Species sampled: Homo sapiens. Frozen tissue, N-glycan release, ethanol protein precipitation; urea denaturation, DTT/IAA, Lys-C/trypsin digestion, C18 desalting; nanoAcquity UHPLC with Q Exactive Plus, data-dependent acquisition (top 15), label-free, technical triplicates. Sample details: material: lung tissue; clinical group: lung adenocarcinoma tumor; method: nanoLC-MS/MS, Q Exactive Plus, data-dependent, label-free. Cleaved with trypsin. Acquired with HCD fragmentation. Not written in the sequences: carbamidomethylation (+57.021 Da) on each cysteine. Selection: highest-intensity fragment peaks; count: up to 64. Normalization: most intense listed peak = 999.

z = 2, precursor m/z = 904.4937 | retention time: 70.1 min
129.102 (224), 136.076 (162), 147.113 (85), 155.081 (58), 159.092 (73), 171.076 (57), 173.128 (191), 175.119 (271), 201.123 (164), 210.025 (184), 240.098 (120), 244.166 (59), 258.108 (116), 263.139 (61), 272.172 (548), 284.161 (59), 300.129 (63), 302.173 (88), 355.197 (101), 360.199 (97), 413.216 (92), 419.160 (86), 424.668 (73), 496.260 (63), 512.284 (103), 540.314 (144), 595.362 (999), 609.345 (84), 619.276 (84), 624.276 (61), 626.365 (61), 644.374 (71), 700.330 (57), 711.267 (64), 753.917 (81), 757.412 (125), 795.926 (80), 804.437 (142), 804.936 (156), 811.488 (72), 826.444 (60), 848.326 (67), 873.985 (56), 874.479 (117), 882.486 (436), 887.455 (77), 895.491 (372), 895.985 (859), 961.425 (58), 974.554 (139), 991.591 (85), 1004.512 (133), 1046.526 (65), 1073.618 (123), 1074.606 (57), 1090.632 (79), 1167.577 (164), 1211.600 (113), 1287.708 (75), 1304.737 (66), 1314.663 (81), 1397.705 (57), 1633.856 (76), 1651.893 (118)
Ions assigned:
175.119 y1
360.199 y3
991.591 y8
1090.632 y9
595.362 y10++
1304.737 y11
753.917 y13++
804.437 y14++
201.123 b2
302.173 b3
619.276 b6
1633.856 b15
811.488 y7-NH3
974.554 y8-NH3
1073.618 y9-NH3
1287.708 y11-NH3
644.374 y11-NH3++
795.926 y14-NH3++
284.161 b3-H2O
355.197 b4-H2O
700.330 b7-H2O
173.128 a2
895.491 prec-H2O++
895.985 prec-NH3++
263.139 internal VY
419.160 internal TAMD
136.076 imm(Y)
804.936 y14++ iso1
Candidate peptides:
#1 TVTAMDVVYALKRQGR (prob. 0.99)
Bond coverage: 8 of 15 | Taxon: Homo sapiens